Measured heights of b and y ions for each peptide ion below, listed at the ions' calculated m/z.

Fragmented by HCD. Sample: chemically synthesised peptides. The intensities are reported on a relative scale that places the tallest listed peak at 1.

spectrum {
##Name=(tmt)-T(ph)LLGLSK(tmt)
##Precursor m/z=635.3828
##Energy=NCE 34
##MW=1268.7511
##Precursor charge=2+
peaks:
376.276  0.28 <y1>
411.184  0.62 <b1>
463.308  0.51 <y2>
524.268  0.13 <b2>
576.392  0.20 <y3>
633.413  1.00 <y4>
637.352  0.31 <b3>
694.374  0.07 <b4>
746.497  0.42 <y5>
807.458  0.06 <b5>
859.581  0.45 <y6>
894.490  0.01 <b6>
}

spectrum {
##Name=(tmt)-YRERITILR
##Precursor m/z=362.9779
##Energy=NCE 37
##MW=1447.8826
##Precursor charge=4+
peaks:
175.119  1.00 <y1>
275.171  0.16 <b2^2>
278.831  0.12 <b4^3>
288.203  0.87 <y2>
339.692  0.12 <b3^2>
350.208  0.06 <b6^3>
352.893  0.02 <y8^3>
386.264  0.09 <y6^2>
393.234  0.12 <b1>
401.287  0.41 <y3>
417.743  0.10 <b4^2>
450.785  0.09 <y7^2>
474.285  0.03 <b5^2>
502.335  0.36 <y4>
524.809  0.06 <b6^2>
581.351  0.03 <b7^2>
615.419  0.16 <y5>
678.377  0.13 <b3>
}

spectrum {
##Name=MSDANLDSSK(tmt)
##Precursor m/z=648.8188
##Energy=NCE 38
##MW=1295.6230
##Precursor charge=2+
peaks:
219.080  0.09 <b2>
334.107  0.32 <b3>
376.276  0.37 <y1>
405.144  0.07 <b4>
463.308  0.36 <y2>
519.187  0.04 <b5>
550.340  0.89 <y3>
665.367  1.00 <y4>
778.451  0.33 <y5>
892.494  0.24 <y6>
963.531  0.04 <y7>
1078.558  0.05 <y8>
}

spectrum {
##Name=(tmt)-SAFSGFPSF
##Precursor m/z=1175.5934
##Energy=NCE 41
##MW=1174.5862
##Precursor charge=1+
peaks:
166.086  0.03 <y1>
253.118  0.09 <y2>
317.202  0.86 <b1>
350.171  0.08 <y3>
388.239  1.00 <b2>
535.308  0.73 <b3>
622.340  0.73 <b4>
679.361  0.52 <b5>
826.430  0.04 <b6>
}